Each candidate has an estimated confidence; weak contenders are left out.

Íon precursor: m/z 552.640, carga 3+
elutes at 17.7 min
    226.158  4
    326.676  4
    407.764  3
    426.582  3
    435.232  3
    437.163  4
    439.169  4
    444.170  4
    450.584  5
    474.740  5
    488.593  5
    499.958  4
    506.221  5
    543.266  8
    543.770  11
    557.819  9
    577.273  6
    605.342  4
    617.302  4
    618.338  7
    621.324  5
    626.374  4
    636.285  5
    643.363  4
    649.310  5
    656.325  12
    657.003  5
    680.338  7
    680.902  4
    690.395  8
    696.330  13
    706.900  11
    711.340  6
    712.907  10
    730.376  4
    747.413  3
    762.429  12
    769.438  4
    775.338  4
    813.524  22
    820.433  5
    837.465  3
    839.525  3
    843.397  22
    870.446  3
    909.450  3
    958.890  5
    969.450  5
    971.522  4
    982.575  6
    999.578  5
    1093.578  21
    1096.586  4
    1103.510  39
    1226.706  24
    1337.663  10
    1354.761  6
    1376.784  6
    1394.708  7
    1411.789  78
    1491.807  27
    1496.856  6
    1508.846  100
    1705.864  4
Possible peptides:
1) FPGQLNADLRKLAVN: 99%
PTMs: none
Molecular formula: C74H122N22O21
Monoisotopic mass: 1654.9155 Da
Share of listed intensity explained: 51%
Bonds covered: 8 of 14
Precursor neutral mass: 1654.898 Da
Order not fixed by the main ion series: L5-N6, A7-D8, L9-A13
Annotation:
| m/z | ion |
|---|---|
| 813.524 | y7 |
| 999.578 | y9 +AD |
| 1226.706 | y11 +LN |
| 1354.761 | y12 +Q |
| 1411.789 | y13 +G |
| 1508.846 | y14 +P |
| 843.397 | b8 |
| 712.907 | b13++ |
| 762.429 | b14++ +V |
| 982.575 | y9-NH3 |
| 1096.586 | y10-NH3 |
| 605.342 | y11-NH3++ |
| 1491.807 | y14-NH3 |
| 711.340 | b7-NH3 |

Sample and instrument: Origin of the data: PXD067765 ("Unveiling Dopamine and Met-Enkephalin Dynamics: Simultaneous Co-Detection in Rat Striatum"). Sample: Rattus norvegicus. Released neuropeptides captured on C18 microbeads placed on striatal slices, eluted and analysed by nanoLC-nanoESI-TIMS-MS/MS on a Bruker timsTOF Pro 2. Experimental condition: material: striatal slice releasate; extract: C18 microbead capture. The samples were not digested with a protease. Mass spectrometer: timsTOF Pro 2.